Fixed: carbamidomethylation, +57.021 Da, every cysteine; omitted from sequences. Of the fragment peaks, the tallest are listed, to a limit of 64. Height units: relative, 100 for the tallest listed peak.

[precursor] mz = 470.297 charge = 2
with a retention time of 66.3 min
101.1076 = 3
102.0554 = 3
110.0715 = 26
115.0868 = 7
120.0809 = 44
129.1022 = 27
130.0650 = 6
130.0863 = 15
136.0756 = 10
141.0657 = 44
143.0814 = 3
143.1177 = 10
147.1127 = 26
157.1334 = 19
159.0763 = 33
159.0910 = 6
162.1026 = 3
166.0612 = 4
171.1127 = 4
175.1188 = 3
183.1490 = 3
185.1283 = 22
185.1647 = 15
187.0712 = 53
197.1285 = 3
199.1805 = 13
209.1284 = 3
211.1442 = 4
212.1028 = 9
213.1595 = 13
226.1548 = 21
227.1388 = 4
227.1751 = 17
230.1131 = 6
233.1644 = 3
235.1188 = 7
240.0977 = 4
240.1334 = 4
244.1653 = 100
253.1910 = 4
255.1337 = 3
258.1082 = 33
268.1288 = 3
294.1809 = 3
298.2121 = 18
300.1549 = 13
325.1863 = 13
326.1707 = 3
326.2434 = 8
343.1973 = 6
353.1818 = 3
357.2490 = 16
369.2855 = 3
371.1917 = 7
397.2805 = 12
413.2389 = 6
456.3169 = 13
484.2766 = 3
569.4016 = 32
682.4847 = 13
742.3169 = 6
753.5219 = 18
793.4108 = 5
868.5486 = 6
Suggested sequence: ADALLVIPK
Assignment confidence: 99%
Lower-ranked matches: none close
Formula: C44H78N10O12
Calculated monoisotopic mass: 938.5801 Da
Cleavages seen: 8 of 8
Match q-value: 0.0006
From protein: BMA-CCT-6, isoform a (bma-cct-6, A0A0K0IYN9)
Location: 448-456
Precursor neutral mass: 938.579 Da
Termini: one end was not made by the enzyme
Order not fixed by the main ion series: none
Annotation:
101.1076 = 3 imm. K
102.0554 = 3 n/a
110.0715 = 26 n/a
115.0868 = 7 n/a
120.0809 = 44 n/a
129.1022 = 27 y1-H2O
130.0650 = 6 n/a
130.0863 = 15 y1-NH3
136.0756 = 10 n/a
141.0657 = 44 n/a
143.0814 = 3 n/a
143.1177 = 10 n/a
147.1127 = 26 y1
157.1334 = 19 int. AL-CO
159.0763 = 33 a2
159.0910 = 6 n/a
162.1026 = 3 n/a
166.0612 = 4 n/a
171.1127 = 4 n/a
175.1188 = 3 n/a
183.1490 = 3 int. IP-CO
185.1283 = 22 int. AL
185.1647 = 15 int. LV-CO
187.0712 = 53 b2
197.1285 = 3 n/a
199.1805 = 13 int. LL-CO
209.1284 = 3 n/a
211.1442 = 4 int. IP
212.1028 = 9 n/a
213.1595 = 13 int. LV
226.1548 = 21 y2-H2O
227.1388 = 4 y2-NH3
227.1751 = 17 int. LL
230.1131 = 6 a3
233.1644 = 3 n/a
235.1188 = 7 n/a
240.0977 = 4 b3-H2O
240.1334 = 4 n/a
244.1653 = 100 y2
253.1910 = 4 n/a
255.1337 = 3 n/a
258.1082 = 33 b3
268.1288 = 3 n/a
294.1809 = 3 n/a
298.2121 = 18 int. ALL
300.1549 = 13 int. DAL
325.1863 = 13 n/a
326.1707 = 3 n/a
326.2434 = 8 int. LLV
343.1973 = 6 a4
353.1818 = 3 b4-H2O
357.2490 = 16 y3
369.2855 = 3 n/a
371.1917 = 7 b4
397.2805 = 12 int. ALLV
413.2389 = 6 int. DALL
456.3169 = 13 y4
484.2766 = 3 b5
569.4016 = 32 y5
682.4847 = 13 y6
742.3169 = 6 n/a
753.5219 = 18 y7
793.4108 = 5 n/a
868.5486 = 6 y8

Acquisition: Organism of origin: Brugia malayi. Recorded for this sample: material: microfilariae; time: microfilariae; treatment: PNGase F deglycosylation in 18O water; extract: total tryptic peptides (no enrichment). Enzyme used for proteolysis: trypsin. Note that the data were acquired on Q Exactive with HCD fragmentation.